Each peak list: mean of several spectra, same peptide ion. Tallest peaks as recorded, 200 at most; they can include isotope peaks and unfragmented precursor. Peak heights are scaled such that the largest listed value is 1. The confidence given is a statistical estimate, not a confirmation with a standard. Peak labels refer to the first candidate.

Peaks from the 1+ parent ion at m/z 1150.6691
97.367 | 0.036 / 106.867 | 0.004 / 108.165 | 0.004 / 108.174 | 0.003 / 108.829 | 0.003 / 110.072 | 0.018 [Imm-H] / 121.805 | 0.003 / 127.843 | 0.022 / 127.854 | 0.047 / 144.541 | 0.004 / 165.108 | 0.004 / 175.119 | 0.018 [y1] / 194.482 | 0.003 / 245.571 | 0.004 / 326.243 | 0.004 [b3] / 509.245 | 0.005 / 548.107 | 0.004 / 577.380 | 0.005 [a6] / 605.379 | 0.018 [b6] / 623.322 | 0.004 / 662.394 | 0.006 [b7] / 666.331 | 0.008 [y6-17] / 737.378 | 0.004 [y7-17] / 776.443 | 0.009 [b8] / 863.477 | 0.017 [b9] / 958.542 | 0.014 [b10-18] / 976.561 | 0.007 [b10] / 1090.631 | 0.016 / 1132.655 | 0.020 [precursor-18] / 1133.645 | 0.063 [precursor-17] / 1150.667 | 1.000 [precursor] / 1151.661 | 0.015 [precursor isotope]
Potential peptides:
1. VIIAAHGNSLR: confident
PTMs: none; Chemical formula: C50H87N17O14; Calculated monoisotopic mass: 1149.6618 Da; Intensity explained: 88%; Bonds covered: 6 of 10; Protein's organism: Escherichia coli

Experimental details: Taxon: Escherichia coli. Fragmentation | HCD.